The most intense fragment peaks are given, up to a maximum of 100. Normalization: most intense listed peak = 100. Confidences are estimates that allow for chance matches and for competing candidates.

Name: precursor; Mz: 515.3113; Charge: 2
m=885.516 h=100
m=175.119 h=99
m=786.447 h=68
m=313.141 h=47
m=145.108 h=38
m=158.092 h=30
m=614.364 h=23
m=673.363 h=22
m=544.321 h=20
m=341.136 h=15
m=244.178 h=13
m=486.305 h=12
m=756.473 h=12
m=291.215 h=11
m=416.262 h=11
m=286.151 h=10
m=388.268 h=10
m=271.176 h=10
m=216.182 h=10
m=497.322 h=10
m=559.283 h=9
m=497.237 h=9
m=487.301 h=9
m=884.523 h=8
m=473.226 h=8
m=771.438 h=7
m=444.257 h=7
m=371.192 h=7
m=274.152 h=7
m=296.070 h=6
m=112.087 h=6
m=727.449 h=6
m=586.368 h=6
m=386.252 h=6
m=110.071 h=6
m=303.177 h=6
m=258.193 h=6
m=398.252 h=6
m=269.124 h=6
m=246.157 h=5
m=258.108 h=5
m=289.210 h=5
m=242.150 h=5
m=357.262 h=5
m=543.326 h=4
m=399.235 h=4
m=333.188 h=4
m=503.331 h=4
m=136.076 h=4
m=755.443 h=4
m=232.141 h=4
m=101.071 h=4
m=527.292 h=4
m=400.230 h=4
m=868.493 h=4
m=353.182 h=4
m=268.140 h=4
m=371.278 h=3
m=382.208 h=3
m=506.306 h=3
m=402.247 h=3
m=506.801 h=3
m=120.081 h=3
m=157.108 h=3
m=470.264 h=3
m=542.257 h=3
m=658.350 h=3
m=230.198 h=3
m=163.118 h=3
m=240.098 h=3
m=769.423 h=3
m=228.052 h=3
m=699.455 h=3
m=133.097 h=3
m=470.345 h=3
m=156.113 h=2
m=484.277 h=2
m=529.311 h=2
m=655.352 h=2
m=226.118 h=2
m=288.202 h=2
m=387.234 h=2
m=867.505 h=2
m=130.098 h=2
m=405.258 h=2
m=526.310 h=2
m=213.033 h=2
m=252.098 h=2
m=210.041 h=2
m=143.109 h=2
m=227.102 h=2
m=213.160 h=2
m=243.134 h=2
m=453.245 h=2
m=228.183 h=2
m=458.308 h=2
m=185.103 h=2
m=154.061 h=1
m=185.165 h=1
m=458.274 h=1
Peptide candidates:
- [iTRAQ4plex]-VLEQLQR - 90%
Modifications: an iTRAQ 4-plex tag on the N-terminus
Chemical formula: C42[13C]3H80N13[15N]O13
Monoisotopic mass: 1028.6100 Da
Precursor mass error: -1.9 ppm
Explained intensity: 51%
Stretches of unproven order: none
Fragment matches:
175.119  y1
303.177  y2
416.262  y3
544.321  y4
673.363  y5
786.447  y6
244.178  b1
357.262  b2
486.305  b3
614.364  b4
727.449  b5
157.108  y1-H2O
158.092  y1-NH3
286.151  y2-NH3
398.252  y3-H2O
399.235  y3-NH3
526.310  y4-H2O
527.292  y4-NH3
655.352  y5-H2O
769.423  y6-NH3
216.182  a1
458.308  a3
586.368  a4
699.455  a5
506.306  p-H2O^2+
506.801  p-NH3^2+
240.098  internal EQ-H2O
242.150  internal QL
243.134  internal LE
258.108  internal EQ
353.182  internal LEQ-H2O
371.192  internal LEQ
484.277  internal LEQL
101.071  imm Q
112.087  imm R-NH3
145.108  tag ion

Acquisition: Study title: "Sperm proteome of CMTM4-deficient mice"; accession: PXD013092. organism=Mus musculus. Sample conditions: material: sperm; itraq mix: Cmtm4 knockout and wild type. The proteins were cleaved with trypsin. The experiment used Q Exactive as its mass spectrometer.